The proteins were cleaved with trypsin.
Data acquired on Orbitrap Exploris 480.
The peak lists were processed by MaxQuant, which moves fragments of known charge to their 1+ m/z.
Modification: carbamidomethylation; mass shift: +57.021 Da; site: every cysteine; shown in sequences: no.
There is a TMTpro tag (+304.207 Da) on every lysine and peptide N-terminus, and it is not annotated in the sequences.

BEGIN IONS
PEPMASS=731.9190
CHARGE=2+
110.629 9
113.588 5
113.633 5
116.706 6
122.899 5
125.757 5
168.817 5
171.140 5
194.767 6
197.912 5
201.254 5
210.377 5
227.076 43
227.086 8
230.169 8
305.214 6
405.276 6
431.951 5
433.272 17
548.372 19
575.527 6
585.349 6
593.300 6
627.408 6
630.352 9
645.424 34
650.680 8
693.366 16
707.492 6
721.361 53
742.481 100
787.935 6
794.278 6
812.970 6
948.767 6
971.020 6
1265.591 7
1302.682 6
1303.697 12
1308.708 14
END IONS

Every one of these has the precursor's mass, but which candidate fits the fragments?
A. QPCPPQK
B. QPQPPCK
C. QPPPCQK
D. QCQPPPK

Which one? D, QCQPPPK. Matching b and y ions: 1 for A, 1 for B, 1 for C and 6 for D.

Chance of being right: 95%
Peak labels: 305.214 (intact tag), 405.276 (a1), 433.272 (b1), 548.372 (y2), 593.300 (b2), 645.424 (y3), 693.366 (a3), 721.361 (b3), 742.481 (y4)